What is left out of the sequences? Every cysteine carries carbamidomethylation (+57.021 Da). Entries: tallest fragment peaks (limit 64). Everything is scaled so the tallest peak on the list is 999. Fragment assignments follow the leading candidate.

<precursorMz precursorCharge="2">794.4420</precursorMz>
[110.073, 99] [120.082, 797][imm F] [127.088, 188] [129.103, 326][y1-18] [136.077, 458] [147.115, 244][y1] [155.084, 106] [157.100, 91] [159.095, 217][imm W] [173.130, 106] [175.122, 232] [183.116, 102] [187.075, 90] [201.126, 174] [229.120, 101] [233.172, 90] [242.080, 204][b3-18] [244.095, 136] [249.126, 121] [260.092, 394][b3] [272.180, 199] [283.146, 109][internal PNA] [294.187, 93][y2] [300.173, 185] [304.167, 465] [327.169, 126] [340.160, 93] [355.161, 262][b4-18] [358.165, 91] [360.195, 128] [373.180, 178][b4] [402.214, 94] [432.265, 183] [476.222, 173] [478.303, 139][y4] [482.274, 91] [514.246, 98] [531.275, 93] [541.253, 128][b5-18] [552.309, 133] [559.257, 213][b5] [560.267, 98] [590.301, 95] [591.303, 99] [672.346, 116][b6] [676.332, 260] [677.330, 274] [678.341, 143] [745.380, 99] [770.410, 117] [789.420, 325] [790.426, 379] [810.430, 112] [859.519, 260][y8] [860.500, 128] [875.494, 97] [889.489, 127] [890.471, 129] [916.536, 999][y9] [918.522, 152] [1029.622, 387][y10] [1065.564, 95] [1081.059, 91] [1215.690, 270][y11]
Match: DGSIWLGPNAVLAFK, near certain
Mods: none | Chemical formula: C75H114N18O20 | Calculated mass: 1586.8457 Da | Precursor error: +15.0 ppm | Backbone bonds with an ion: 8 of 14 | Protein match: L-2-hydroxyglutarate dehydrogenase, mitochondrial (L2HGDH, Q9H9P8) | Residues: 320-334 | Order not shown by the fragments: D1-S3, P8-V11, L12-A13

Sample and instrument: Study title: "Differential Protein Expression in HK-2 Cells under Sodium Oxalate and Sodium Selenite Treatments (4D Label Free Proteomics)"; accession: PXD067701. Sampled organism(s): Homo sapiens. Experimental condition: strain: HK-2; material: cells. Protein digestion was performed with trypsin. Acquisition details: instrument Q Exactive, fragmentation HCD.